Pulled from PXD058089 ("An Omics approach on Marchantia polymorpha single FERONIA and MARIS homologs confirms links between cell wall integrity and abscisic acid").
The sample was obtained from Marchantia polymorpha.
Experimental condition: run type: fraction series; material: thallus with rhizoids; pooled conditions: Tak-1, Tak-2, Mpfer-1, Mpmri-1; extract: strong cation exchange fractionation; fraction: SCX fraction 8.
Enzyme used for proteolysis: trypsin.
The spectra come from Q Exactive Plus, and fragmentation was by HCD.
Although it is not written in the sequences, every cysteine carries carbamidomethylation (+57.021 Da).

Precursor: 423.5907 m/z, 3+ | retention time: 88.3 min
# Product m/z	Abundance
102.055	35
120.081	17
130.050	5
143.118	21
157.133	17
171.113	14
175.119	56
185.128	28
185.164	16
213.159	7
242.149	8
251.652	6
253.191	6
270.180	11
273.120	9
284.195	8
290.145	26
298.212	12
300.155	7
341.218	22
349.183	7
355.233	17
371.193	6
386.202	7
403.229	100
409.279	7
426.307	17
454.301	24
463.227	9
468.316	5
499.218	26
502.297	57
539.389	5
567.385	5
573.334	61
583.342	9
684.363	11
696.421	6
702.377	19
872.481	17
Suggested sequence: IALVGLEAVIDR, very strong
PTMs: none
Elemental formula: C57H101N15O17
Theoretical neutral mass: 1267.7500 Da
Mass error: +0.2 ppm
Matched intensity: 84%
Bond coverage: 10 of 11
Source protein: Uncharacterized protein (MARPO_0112s0050, A0A2R6WC40)
Measured neutral mass: 1267.750 Da
What each peak is: 102.055 = Imm-E | 143.118 = int GL-CO | 157.133 = a2 | 171.113 = int GL | 175.119 = y1 | 185.128 = b2 | 185.164 = int LV-CO | 213.159 = int LV | 251.652 = y4 2+ | 270.180 = int LVG | 273.120 = y2-NH3 | 284.195 = int ALV | 290.145 = y2 | 298.212 = b3 | 300.155 = int GLE | 341.218 = int ALVG | 371.193 = int GLEA | 386.202 = y3-NH3 | 403.229 = y3 | 426.307 = a5 | 454.301 = b5 | 502.297 = y4 | 539.389 = a6 | 567.385 = b6 | 573.334 = y5 | 684.363 = y6-H2O | 696.421 = b7 | 702.377 = y6 | 872.481 = y8